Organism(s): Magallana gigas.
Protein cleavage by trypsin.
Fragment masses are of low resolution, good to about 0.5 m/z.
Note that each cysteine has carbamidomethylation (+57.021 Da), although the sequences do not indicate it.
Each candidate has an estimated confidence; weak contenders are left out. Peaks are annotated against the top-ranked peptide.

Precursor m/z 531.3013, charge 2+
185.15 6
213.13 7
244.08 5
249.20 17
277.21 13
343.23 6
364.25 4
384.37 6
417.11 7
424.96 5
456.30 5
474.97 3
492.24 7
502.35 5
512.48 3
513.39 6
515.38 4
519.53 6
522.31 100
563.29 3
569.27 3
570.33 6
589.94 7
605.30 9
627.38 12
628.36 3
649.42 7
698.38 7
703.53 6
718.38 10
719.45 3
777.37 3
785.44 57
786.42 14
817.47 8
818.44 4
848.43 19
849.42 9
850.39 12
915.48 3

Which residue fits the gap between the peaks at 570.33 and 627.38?
The spacing of 57.05 matches glycine (G), whose residue mass is 57.02.

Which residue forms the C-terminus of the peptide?
K, that is, lysine.

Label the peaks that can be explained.
249.20: a2
277.21: b2
343.23: y4-17
364.25: b3
417.11: b4-18
456.30: y5-17
492.24: b5
522.31: p-18(2+)
570.33: y6
627.38: y7
628.36: y7 13C
698.38: y8
785.44: y9
786.42: y9 13C
915.48: b10

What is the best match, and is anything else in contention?
* LYSAGPLGGVK [confident]

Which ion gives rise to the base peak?
m/z 522.31 is assigned as p-18(2+), that is, the whole peptide after loss of water.

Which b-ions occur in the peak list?
b2, b3, b5 and b10.

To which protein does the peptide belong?
Calpain catalytic domain-containing protein (A0A8W8M7G9), residues 711 to 721 (other genes whose proteins hold it: 2).